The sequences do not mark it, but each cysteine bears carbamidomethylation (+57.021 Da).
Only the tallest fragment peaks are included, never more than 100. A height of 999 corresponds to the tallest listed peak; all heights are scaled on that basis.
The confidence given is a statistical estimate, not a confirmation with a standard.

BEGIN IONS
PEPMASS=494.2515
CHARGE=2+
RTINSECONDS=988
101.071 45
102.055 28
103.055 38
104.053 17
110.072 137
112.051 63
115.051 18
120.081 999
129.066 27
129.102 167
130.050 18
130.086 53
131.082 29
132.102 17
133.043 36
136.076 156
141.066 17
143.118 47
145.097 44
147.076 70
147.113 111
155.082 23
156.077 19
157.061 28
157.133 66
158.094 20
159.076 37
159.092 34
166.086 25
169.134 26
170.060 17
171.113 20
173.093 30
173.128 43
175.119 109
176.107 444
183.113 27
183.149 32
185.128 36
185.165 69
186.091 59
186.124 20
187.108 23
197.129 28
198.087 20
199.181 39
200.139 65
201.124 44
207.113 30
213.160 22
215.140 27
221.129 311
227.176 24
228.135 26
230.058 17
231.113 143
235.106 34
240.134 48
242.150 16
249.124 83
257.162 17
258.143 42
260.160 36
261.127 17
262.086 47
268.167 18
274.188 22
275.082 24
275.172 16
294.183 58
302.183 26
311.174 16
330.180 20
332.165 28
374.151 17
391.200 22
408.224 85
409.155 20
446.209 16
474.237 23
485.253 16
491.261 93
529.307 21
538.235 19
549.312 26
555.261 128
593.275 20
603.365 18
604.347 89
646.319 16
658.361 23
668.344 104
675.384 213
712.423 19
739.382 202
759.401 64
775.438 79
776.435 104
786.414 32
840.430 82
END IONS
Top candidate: FTAIM(+15.99)NFK
Certainty: firm, 99%
Close rivals: none
Mods: oxidation on M5; Precursor mass error: -1.1 ppm; Share of listed intensity explained: 50%; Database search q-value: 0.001; Species: Saccharomyces cerevisiae; Observed mass: 986.488 Da; Peptide ends: one end was not made by the enzyme; Order not shown by the fragments: none
Interpreted peaks: 104.053 (immonium M); 120.081 (immonium F); 129.102 (y1-H2O); 130.086 (y1-NH3); 147.113 (y1); 221.129 (a2); 231.113 (b2-H2O); 249.124 (b2); 294.183 (y2); 332.165 (internal AIM(+15.99)); 391.200 (y3-NH3); 408.224 (y3); 409.155 (internal M(+15.99)NF); 446.209 (internal AIM(+15.99)N); 491.261 (y4-CH4SO); 538.235 (y4-NH3); 555.261 (y4); 604.347 (y5-CH4SO); 668.344 (y5); 675.384 (y6-CH4SO); 739.382 (y6); 776.435 (y7-CH4SO); 840.430 (y7)

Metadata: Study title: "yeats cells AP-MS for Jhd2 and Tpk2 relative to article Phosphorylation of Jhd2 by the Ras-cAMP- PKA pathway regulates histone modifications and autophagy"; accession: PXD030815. Organism: Saccharomyces cerevisiae. The study asks how glucose availability, via the Ras-cAMP-PKA pathway, regulates histone H3K4 trimethylation through phosphorylation of the demethylase Jhd2 by the PKA subunit Tpk2. Affinity purification-mass spectrometry of tagged Jhd2 and Tpk2 from yeast was used to find interacting proteins and to map Jhd2 phosphorylation sites (S321, S340). Recorded for this sample: material: affinity-purified protein complexes from cell lysate; medium: YPD rich medium; time: grown to OD600 1.0; extract: anti-FLAG or IgG bead affinity purification, on-bead trypsin digest. The proteins underwent trypsin digestion. Measured on Q Exactive HF (HCD).